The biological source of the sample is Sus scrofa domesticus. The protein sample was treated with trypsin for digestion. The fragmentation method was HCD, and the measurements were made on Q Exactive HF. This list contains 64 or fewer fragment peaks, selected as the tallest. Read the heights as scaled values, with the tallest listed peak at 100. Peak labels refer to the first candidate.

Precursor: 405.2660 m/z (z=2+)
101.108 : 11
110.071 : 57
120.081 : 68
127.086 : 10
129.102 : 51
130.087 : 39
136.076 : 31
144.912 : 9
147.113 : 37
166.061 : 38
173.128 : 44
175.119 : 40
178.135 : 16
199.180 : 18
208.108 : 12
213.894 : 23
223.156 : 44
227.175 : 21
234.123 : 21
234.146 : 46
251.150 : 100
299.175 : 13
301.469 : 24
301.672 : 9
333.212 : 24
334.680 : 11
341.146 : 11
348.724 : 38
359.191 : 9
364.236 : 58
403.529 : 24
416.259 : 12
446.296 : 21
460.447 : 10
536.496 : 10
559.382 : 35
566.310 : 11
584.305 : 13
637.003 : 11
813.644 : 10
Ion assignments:
101.108  immonium K
110.071  immonium H
129.102  y1-H2O+
130.087  y1-NH3+
147.113  y1+
199.180  internal-II-CO
223.156  a2+
227.175  internal-II
234.146  y2+
251.150  b2+
333.212  y3+
348.724  y6++
364.236  b3+
446.296  y4+
559.382  y5+
Ranking:
1. LHIIVSK [99%]
Modified residues: none
Monoisotopic mass: 808.5171 Da
Precursor error: +0.5 ppm
Explained intensity: 55%
Bonds covered: 6 of 6
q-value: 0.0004
Neutral mass: 808.517 Da
Residues the ladder does not order: none